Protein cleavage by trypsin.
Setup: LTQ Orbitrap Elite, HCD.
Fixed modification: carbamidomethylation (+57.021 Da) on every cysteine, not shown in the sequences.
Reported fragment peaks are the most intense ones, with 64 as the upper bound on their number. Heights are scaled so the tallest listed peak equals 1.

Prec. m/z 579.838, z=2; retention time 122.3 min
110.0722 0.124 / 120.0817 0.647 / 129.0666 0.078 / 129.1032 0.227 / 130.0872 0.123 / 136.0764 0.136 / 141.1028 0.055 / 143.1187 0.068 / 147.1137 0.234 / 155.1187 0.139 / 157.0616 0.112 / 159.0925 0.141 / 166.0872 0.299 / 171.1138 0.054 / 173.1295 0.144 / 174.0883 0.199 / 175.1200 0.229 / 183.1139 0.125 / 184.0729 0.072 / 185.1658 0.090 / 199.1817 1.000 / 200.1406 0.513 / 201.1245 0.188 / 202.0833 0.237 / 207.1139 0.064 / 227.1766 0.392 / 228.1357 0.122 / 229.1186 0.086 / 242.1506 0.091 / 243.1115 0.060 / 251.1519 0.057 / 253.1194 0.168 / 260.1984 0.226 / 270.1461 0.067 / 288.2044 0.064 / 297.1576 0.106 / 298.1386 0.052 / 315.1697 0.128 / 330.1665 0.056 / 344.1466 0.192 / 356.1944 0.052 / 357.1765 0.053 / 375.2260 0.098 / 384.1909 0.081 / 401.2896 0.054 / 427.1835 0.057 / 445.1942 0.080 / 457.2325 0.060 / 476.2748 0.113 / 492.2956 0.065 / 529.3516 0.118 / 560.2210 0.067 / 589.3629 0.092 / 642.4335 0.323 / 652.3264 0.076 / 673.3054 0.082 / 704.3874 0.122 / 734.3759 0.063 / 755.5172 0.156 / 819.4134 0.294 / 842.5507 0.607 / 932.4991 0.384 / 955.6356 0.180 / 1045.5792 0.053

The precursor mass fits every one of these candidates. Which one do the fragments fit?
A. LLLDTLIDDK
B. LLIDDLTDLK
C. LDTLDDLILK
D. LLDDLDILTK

Which one? B, LLIDDLTDLK. Matched ions (b and y): 6 for A, 10 for B, 6 for C and 6 for D.

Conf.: confident
Identified fragments:
147.1137: y1
260.1984: y2
375.2260: y3
476.2748: y4
589.3629: y5
704.3874: y6
819.4134: y7
932.4991: y8
1045.5792: y9
227.1766: b2
129.1032: y1-H2O
130.0872: y1-NH3
199.1817: a2
330.1665: int DLT
344.1466: int IDD
445.1942: int DDLT
457.2325: int LIDD
Probably mixed in: NSLSIIQLIR, charge 2, m/z 578.86; its peaks: y1 175.1200, b2 202.0833, y2 288.2044, b3 315.1697, y3 401.2896, y4 529.3516, y5 642.4335, y6 755.5172, y7 842.5507, y8 955.6356